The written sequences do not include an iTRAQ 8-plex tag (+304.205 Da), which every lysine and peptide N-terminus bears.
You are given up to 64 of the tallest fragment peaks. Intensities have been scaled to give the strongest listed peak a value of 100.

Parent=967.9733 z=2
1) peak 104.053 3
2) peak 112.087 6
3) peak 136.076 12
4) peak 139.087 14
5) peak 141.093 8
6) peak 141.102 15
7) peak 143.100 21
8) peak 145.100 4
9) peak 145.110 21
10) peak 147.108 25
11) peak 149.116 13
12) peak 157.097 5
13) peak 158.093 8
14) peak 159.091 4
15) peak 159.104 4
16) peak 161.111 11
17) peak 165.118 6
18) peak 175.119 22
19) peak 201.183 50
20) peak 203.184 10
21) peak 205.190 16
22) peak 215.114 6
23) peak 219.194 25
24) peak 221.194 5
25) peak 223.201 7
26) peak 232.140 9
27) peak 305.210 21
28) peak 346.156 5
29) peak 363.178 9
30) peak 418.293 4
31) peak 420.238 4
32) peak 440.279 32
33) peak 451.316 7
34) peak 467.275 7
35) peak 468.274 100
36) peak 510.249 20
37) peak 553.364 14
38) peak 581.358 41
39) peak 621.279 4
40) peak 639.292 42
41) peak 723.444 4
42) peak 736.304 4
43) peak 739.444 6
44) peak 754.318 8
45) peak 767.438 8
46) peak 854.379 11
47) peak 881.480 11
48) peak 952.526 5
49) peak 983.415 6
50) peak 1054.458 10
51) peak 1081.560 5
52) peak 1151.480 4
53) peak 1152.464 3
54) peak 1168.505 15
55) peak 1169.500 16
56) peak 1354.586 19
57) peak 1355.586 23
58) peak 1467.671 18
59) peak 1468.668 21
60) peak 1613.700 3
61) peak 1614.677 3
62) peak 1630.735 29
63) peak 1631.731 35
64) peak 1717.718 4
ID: YLWNAETNEFMGR
How sure: very high
Modifications: only the fixed ones
Calculated mass: 1933.9299 Da
Mass error: +1.1 ppm
Matched intensity: 59%
Observed mass: 1933.932 Da
Order not shown by the fragments: T7-N8
Explained peaks:
- 175.119: y1
- 232.140: y2
- 363.178: y3
- 510.249: y4
- 639.292: y5
- 854.379: y7
- 983.415: y8
- 1054.458: y9
- 1168.505: y10
- 1354.586: y11
- 1467.671: y12
- 468.274: b1
- 581.358: b2
- 767.438: b3
- 881.480: b4
- 952.526: b5
- 1081.560: b6
- 158.093: y1-NH3
- 215.114: y2-NH3
- 346.156: y3-NH3
- 621.279: y5-H2O
- 736.304: y6-NH3
- 1151.480: y10-NH3
- 440.279: a1
- 553.364: a2
- 739.444: a3
- 104.053: Imm-M
- 112.087: Imm-R-NH3
- 136.076: Imm-Y
- 159.091: Imm-W
- 305.210: tag ion
- 1169.500: y10 isotope
- 1355.586: y11 isotope
- 1468.668: y12 isotope

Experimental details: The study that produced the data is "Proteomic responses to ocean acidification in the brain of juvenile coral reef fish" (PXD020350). The sample under study is from Acanthochromis polyacanthus. Experimental condition: material: whole brain; time: juvenile, 5 weeks old; extract: protein, tryptic peptides, SCX fractionated; mixed channels: control and elevated CO2 (short-term, long-term, inter-generational) for sensitive and tolerant parental phenotypes. enzyme=trypsin. The instrument was Q Exactive HF.